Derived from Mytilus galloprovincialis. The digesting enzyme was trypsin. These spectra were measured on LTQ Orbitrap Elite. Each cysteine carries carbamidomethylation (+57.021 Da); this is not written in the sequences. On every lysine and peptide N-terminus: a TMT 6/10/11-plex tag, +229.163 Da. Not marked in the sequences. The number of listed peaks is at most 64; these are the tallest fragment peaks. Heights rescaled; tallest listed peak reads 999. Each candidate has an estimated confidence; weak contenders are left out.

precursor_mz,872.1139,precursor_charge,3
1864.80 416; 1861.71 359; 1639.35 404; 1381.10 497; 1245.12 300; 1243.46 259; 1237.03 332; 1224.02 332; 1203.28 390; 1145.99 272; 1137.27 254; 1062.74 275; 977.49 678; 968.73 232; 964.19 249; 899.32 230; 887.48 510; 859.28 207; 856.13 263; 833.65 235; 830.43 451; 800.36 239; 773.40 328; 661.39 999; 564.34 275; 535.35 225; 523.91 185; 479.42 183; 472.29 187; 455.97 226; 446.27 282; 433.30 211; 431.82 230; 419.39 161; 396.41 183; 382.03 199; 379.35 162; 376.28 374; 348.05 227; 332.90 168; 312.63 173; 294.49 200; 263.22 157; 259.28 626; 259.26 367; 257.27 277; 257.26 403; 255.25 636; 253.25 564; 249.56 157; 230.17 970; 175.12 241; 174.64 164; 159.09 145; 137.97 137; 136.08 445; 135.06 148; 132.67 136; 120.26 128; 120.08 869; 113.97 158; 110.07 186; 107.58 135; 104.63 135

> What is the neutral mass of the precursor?
2613.320 Da, calculated as (m/z − 1.00728) × 3.

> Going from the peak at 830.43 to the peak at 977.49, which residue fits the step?
Subtraction gives 147.06, which matches the residue mass of phenylalanine (F) (147.07).

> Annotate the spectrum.
y1 +K 376.28 | y2 +G 433.30 | y3 +M 564.34 | y4 +P 661.39 | y6 +PE 887.48 | b2 +LE 472.29 | b4 +WD 773.40 | b5 +G 830.43 | b6 +F 977.49 | immonium F 120.08 | immonium W 159.09 | tag ion 230.17

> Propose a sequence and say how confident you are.
LEWDGFFSTTVTNPEPMGK
Confidence: near certain, 99%
Other possibilities: nothing close